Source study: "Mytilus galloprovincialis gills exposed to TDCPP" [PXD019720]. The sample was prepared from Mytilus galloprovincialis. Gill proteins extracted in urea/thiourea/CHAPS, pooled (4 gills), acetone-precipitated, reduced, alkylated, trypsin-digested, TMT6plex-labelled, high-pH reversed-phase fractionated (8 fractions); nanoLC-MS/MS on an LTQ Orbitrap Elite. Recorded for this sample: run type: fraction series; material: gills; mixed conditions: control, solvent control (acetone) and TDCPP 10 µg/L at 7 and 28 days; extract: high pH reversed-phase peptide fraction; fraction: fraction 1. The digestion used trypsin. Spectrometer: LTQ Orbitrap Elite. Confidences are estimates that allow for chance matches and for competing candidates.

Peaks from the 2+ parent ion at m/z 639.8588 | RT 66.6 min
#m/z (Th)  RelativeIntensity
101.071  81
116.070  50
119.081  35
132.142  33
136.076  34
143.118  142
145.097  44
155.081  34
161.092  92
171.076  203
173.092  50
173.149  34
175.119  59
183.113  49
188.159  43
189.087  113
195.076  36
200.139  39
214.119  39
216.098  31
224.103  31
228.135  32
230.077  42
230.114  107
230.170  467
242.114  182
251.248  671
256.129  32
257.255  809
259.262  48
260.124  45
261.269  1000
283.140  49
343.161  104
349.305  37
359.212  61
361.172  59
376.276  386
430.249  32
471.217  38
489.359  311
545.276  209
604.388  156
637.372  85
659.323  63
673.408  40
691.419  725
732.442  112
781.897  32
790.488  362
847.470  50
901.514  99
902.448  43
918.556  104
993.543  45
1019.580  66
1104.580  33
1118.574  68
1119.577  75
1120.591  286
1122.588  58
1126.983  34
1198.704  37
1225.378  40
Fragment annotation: {"101.07": "immonium Q", "161.09": "a2", "171.08": "b2-H2O", "189.09": "b2", "230.17": "intact tag", "242.11": "b3-H2O", "260.12": "b3", "343.16": "b4-H2O", "361.17": "b4", "376.28": "y1", "471.22": "b5-H2O", "489.36": "y2", "604.39": "y3", "673.41": "y4-H2O", "691.42": "y4", "790.49": "y5", "901.51": "y6-NH3"}
ID: STATQVSDLK[+229.1629] - almost certain
Modified residues: a TMT 6/10/11-plex tag on K10
Calculated mass: 1277.7030 Da
Explained intensity: 40%
Bond coverage: 8 of 9
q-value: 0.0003
Order not shown by the fragments: S1-T2